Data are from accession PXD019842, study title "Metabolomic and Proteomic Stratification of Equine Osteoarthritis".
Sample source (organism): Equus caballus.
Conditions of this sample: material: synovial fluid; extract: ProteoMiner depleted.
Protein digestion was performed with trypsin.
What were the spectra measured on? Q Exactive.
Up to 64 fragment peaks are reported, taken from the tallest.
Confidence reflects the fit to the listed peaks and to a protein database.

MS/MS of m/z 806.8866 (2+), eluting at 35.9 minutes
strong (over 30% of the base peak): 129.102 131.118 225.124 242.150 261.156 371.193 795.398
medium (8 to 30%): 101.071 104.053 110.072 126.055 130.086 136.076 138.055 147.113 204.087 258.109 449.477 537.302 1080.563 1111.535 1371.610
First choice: LQEMSTQGSNYINK
How sure: 0.99
Formula: C67H109N19O25S | Calculated monoisotopic mass: 1611.7563 Da | Error: +1.5 ppm | Cleavages seen: 7 of 13 | Protein match: Clusterin (CLU, Q29482) | Residues: 30-43 | Protein's organism: Equus caballus | Termini: one end was not made by the enzyme | Residues the ladder does not order: L1-Q2, S5-Q7, G8-N10, Y11-I12
Identified fragments: imm Q = 101.071, imm M = 104.053, y1-18 = 129.102, y1-17 = 130.086, imm Y = 136.076, y1 = 147.113, b2-17 = 225.124, b2 = 242.150, internal QE = 258.109, y2 = 261.156, b3 = 371.193, y4 = 537.302, y7 = 795.398, y10 = 1111.535, y12 = 1371.610